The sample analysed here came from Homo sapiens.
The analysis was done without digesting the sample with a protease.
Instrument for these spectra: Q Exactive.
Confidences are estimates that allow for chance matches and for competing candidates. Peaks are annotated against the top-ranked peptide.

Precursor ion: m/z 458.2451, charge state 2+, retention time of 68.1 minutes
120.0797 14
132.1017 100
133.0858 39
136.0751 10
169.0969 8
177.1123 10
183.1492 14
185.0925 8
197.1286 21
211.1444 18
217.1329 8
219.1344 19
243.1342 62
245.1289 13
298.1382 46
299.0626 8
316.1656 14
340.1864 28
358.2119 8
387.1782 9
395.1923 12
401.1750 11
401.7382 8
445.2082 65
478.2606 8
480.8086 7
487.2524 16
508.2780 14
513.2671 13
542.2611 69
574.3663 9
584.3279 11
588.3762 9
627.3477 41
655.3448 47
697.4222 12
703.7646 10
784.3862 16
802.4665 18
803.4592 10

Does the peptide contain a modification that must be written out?
No, none to report.

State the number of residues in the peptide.
Residues: 8.

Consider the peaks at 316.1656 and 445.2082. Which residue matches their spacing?
Observed difference: 129.0426. Matching residue: glutamate (E). Residue mass: 129.0426.

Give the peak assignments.
y1 +L 132.1017
b2 +FP 245.1289
b3 +A 316.1656
b4 +E 445.2082
b5 +P 542.2611
b6 +L 655.3448
b7 +E 784.3862
y2-H2O 243.1342
a2 217.1329
a6 627.3477
int. PA 169.0969
int. PL-CO 183.1492
int. PL 211.1444
int. PAE 298.1382
int. EPL 340.1864
int. PAEP 395.1923
int. PAEPL 508.2780
Imm-F 120.0797

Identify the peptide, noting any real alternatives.
FPAEPLEL
Chance of being right: 95%

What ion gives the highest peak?
The peak at m/z 132.1017 belongs to y1, i.e. the last residue (L), charge 1+.

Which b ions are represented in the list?
b2, b3, b4, b5, b6 and b7.

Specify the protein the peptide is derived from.
Transcription elongation factor SPT6 (SUPT6H, Q7KZ85), residues 562 to 569.